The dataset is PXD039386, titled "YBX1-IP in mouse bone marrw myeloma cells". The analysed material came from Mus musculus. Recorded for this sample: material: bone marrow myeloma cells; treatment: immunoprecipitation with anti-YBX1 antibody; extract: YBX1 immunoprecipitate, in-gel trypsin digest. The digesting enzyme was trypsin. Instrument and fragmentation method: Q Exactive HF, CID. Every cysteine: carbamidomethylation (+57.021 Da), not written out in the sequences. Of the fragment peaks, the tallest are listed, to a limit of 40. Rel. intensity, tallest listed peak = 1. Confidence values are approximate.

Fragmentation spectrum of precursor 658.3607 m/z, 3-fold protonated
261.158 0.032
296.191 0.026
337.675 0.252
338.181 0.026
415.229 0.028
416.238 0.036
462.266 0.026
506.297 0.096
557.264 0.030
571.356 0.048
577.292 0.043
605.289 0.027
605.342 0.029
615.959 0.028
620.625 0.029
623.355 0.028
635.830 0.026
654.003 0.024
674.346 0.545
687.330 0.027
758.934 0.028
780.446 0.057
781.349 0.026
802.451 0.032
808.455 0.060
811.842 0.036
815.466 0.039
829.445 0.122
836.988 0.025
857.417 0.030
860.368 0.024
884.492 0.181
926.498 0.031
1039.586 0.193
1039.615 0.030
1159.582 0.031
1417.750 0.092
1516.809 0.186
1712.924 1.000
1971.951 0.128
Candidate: FLPVVFKEEPLPDSSLR - very high, 99%
Modifications: none | Molecular formula: C93H145N21O26 | Monoisotopic mass: 1972.0670 Da | Mass error: -3.4 ppm | Explained intensity: 65% | Cleavages seen: 8 of 16 | Observed mass: 1972.060 Da | Order not shown by the fragments: F1-L2, P3-V4, K7-E9, P10-L11, S14-R17
Peak labels:
mz,ion
462.266,y4
577.292,y5
674.346,y6
337.675,y6^2
884.492,y8
635.830,y11^2
1417.750,y12
1516.809,y13
1712.924,y15
261.158,b2
571.356,int. PVVFK